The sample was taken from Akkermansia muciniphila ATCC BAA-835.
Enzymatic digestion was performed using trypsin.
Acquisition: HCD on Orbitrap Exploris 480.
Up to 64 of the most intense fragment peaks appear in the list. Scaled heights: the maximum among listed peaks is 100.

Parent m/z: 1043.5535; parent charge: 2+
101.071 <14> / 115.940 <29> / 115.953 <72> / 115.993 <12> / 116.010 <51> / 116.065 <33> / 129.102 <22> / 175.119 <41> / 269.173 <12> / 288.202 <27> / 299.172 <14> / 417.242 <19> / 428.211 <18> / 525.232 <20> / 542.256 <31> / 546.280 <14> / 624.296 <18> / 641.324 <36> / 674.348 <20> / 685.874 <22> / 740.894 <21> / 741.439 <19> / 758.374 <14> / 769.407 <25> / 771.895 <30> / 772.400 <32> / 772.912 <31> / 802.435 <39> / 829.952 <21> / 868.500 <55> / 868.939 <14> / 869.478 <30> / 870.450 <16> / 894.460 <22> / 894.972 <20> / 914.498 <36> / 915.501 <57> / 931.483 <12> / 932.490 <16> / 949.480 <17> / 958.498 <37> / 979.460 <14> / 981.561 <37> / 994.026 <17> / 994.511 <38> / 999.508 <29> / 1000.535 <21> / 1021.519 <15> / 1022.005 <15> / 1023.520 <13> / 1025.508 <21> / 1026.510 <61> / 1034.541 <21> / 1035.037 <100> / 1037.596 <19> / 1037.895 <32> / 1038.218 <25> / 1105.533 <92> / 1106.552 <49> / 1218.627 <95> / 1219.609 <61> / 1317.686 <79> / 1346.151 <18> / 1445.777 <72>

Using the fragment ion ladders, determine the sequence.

Since the precursor at m/z 1043.5535 has charge 2+, its neutral mass is 2085.092 Da.

y ions: C-terminus first, starting mass water plus a proton (19.018):
y1 175.119: +156.101 = R
y2 288.202: +113.083 = L/I
y3 417.242: +129.040 = E
y4 546.280: +129.038 = E
y5 674.348: +128.068 = Q
y6 802.435: +128.087 = K
y7 931.483: +129.048 = E
y? 1105.533: +174.050 = possibly A + C, or S + S
y? 1218.627: +113.094 = L/I
y? 1317.686: +99.059 = V
y? 1445.777: +128.091 = K
Last y ion to MH+: 640.32 = an unresolved gap

Series: b; read from: N-terminus; start: a proton (1.007):
b? 299.172: +298.165 = an unresolved gap
b? 428.211: +129.039 = E
b? 542.256: +114.045 = N
b? 641.324: +99.068 = V
b? 769.407: +128.083 = K
b? 981.561: +212.154 = possibly L/I + V

Partial sequence: <298.165>ENVKVL<174.050>EKQEELR. L is written for L/I.

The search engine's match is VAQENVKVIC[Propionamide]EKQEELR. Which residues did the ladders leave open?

VAQ accounts for the 298.165 gap (calc. 298.164).
C[Propionamide] accounts for the 174.050 gap (calc. 174.046).
The peptide's calculated mass is 2085.089 Da.

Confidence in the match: fairly confident
Peak labels:
* 101.071 = imm. Q
* 175.119 = y1
* 288.202 = y2
* 299.172 = b3
* 417.242 = y3
* 428.211 = b4
* 525.232 = b5-NH3
* 542.256 = b5
* 546.280 = y4
* 624.296 = b6-NH3
* 641.324 = b6
* 674.348 = y5
* 769.407 = b7
* 772.912 = y12++
* 802.435 = y6
* 829.952 = y13++
* 868.500 = b8
* 894.460 = y14++
* 931.483 = y7
* 949.480 = y15-H2O++
* 958.498 = y15++
* 981.561 = b9
* 994.026 = y16++
* 1034.541 = prec-H2O++
* 1035.037 = prec-NH3++
* 1105.533 = y8
* 1218.627 = y9
* 1317.686 = y10
* 1445.777 = y11